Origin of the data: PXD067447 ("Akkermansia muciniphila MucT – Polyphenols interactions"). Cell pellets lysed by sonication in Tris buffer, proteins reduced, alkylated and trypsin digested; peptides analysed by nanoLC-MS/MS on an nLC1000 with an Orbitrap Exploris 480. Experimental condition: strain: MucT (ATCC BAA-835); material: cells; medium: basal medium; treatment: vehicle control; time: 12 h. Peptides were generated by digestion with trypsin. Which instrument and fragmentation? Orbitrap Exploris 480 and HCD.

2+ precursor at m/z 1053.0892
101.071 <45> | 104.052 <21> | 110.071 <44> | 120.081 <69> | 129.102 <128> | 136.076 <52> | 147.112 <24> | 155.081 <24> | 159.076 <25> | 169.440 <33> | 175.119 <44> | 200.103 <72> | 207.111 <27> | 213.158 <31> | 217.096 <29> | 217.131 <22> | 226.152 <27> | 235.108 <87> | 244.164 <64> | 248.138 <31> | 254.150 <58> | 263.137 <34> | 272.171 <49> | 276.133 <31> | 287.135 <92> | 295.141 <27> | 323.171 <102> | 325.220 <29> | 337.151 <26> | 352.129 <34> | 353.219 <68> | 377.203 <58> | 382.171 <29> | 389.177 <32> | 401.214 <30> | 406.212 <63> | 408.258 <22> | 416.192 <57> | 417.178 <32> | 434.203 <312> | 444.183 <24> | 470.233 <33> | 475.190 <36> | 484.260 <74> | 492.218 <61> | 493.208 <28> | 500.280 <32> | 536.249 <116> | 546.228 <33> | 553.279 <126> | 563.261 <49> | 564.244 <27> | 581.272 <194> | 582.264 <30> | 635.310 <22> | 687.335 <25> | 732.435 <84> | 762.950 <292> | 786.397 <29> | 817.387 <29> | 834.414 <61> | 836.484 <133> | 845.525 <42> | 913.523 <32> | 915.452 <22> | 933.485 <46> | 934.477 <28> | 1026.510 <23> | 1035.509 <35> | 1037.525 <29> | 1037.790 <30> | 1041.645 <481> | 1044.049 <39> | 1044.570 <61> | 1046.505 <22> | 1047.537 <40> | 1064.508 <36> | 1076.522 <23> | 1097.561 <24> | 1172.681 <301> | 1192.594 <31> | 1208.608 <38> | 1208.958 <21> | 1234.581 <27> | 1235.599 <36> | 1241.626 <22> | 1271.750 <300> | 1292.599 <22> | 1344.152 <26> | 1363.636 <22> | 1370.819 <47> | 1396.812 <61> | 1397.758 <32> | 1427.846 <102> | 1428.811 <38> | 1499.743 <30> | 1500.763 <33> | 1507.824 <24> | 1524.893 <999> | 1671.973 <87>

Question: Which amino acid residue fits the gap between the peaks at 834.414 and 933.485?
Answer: For a gap of 99.071, the match is valine (V), with residue mass 99.068.

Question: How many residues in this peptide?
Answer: 19 residues in total.

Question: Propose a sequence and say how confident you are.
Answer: FSAQFPGVVMPVITSQLRK 0.99

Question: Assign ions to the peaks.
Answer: 101.071 imm. Q, 104.052 imm. M, 120.081 imm. F, 129.102 y1-H2O, 147.112 y1, 155.081 int PG, 159.076 int SA, 200.103 int AQ, 207.111 a2, 213.158 int VI, 217.096 b2-H2O, 235.108 b2, 248.138 int QF-CO, 254.150 int PGV, 276.133 int QF, 287.135 int SAQ, 353.219 int PGVV, 416.192 b4-H2O, 417.178 b4-NH3, 434.203 b4, 484.260 int PGVVM, 553.279 a5, 563.261 b5-H2O, 564.244 b5-NH3, 581.272 b5, 732.435 y6, 762.950 y14++, 817.387 b8-NH3, 834.414 b8, 836.484 y15++, 845.525 y7, 933.485 b9, 1041.645 y9, 1044.570 prec-NH3++, 1046.505 b10-H2O, 1172.681 y10, 1271.750 y11, 1370.819 y12, 1427.846 y13, 1524.893 y14, 1671.973 y15

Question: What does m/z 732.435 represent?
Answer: The signal at m/z 732.435 corresponds to y6, namely the last 6 residues (TSQLRK), charge 1+.